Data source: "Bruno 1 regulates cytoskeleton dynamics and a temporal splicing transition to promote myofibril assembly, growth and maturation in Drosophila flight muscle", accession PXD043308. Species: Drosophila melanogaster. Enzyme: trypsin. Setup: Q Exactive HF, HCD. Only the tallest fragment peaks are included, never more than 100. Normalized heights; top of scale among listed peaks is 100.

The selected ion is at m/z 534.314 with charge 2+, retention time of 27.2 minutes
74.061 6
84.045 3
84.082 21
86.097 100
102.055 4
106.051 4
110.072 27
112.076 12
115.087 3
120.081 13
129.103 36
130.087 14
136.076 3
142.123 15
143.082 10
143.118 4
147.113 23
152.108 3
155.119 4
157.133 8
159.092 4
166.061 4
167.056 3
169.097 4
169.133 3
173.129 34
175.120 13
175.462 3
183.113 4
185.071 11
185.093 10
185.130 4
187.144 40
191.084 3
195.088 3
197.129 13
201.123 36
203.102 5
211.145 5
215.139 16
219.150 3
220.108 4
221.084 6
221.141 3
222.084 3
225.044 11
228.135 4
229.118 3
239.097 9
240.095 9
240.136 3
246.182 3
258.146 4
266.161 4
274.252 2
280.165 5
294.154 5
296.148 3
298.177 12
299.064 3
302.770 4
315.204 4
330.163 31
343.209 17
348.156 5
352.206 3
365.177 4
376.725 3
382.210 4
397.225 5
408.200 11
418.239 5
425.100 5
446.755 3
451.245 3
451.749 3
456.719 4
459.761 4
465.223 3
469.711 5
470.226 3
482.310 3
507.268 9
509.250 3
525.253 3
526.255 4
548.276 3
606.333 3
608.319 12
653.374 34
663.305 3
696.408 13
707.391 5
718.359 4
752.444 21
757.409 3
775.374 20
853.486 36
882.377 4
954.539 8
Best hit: ITTVGNHVVK - very high, 99%
Chemical formula: C47H82N14O14 | Monoisotopic mass: 1066.6135 Da | Matched intensity: 46% | Cleavages seen: 7 of 9 | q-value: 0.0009 | Protein match: Muscle-specific protein 300 kDa (Msp300, M9MRD1) | Protein positions: 3420-3429 | Species: Drosophila melanogaster | Observed mass: 1066.613 Da | Order not fixed by the main ion series: G5-N6, H7-V8
Marked peaks:
74.061 → T immonium
84.082 → K-NH3 immonium
86.097 → L/I immonium
110.072 → H immonium
129.103 → y1-H2O
130.087 → y1-NH3
147.113 → y1
187.144 → a2
197.129 → b2-H2O
215.139 → b2
240.136 → internal TVG-H2O
246.182 → y2
258.146 → internal TVG
298.177 → b3-H2O
376.725 → y7++
408.200 → internal VGNH
418.239 → y8-H2O++
482.310 → y4
653.374 → y6
752.444 → y7
853.486 → y8
954.539 → y9